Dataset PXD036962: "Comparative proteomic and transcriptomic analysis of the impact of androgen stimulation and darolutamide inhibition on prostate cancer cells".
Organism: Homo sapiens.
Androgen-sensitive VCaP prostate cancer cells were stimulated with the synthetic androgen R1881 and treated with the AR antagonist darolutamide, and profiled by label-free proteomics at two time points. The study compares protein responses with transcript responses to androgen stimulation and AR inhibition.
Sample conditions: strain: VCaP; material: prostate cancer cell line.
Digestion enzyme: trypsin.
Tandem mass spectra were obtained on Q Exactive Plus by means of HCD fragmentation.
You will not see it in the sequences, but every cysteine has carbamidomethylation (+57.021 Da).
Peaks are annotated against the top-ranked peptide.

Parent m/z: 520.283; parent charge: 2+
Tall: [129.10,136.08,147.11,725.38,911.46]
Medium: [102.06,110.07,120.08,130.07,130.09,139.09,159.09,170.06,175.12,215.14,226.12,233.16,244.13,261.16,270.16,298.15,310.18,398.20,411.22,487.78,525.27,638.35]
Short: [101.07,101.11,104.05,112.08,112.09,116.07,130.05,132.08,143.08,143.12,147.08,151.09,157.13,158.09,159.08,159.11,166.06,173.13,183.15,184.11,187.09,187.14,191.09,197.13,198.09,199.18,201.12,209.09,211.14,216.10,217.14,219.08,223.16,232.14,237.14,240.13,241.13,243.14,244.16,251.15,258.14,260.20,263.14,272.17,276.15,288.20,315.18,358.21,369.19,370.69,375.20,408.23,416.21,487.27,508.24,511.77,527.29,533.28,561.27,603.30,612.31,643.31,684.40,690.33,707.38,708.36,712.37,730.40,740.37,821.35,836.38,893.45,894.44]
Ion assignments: 101.11 [a1] | 129.10 [y1-H2O] | 130.09 [y1-NH3] | 136.08 [Y immonium] | 147.11 [y1] | 159.09 [W immonium] | 263.14 [y4++] | 298.15 [b2-NH3] | 310.18 [y2] | 315.18 [b2] | 411.22 [y3] | 416.21 [SLNT internal] | 508.24 [y4-NH3] | 511.77 [p-NH3++] | 525.27 [y4] | 612.31 [b5-NH3] | 638.35 [y5] | 707.38 [y6-H2O] | 708.36 [y6-NH3] | 712.37 [b6-H2O] | 725.38 [y6] | 730.40 [b6] | 893.45 [b7] | 894.44 [y7-NH3] | 911.46 [y7]
Leading candidate: KWSLNTYK - 99%
Observed mass: 1038.551 Da